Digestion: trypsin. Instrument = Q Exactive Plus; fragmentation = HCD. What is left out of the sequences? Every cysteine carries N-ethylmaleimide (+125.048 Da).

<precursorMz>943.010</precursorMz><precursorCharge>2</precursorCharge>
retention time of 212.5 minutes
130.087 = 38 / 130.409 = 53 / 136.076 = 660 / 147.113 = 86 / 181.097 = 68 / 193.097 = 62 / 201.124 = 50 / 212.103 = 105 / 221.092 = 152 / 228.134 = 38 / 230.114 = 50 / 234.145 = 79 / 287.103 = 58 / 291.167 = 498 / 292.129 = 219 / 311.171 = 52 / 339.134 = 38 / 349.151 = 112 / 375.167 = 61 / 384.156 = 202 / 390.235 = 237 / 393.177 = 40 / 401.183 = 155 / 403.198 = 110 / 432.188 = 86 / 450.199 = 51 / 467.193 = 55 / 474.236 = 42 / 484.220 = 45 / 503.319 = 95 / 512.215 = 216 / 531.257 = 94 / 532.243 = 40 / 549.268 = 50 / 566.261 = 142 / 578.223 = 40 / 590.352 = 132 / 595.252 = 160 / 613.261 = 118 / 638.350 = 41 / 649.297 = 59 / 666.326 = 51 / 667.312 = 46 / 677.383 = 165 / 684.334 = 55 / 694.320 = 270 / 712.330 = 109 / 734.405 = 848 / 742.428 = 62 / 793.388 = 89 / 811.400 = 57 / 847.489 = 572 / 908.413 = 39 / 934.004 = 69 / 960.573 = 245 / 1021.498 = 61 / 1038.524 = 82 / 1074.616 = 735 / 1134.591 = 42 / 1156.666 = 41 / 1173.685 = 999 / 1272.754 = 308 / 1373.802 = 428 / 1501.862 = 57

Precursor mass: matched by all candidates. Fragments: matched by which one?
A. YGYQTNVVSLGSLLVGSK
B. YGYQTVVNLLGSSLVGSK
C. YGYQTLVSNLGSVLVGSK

Candidate B.

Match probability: 99%
Fragment annotation:
  130.087 y1-NH3
  136.076 immonium Y
  147.113 y1
  193.097 a2
  201.124 TV internal
  212.103 QT-H2O internal
  221.092 b2
  228.134 NL internal
  230.114 QT internal
  234.145 y2
  291.167 y3
  292.129 YQ internal
  349.151 GYQ internal
  375.167 YQT-H2O internal
  384.156 b3
  390.235 y4
  393.177 YQT internal
  450.199 GYQT internal
  484.220 a4
  503.319 y5
  512.215 b4
  590.352 y6
  595.252 b5-H2O
  613.261 b5
  677.383 y7
  684.334 a6
  694.320 b6-H2O
  712.330 b6
  734.405 y8
  742.428 y15-H2O++
  793.388 b7-H2O
  811.400 b7
  847.489 y9
  908.413 b8-NH3
  934.004 precursor-H2O++
  960.573 y10
  1021.498 b9-NH3
  1038.524 b9
  1074.616 y11
  1134.591 b10-NH3
  1156.666 y12-NH3
  1173.685 y12
  1272.754 y13
  1373.802 y14
  1501.862 y15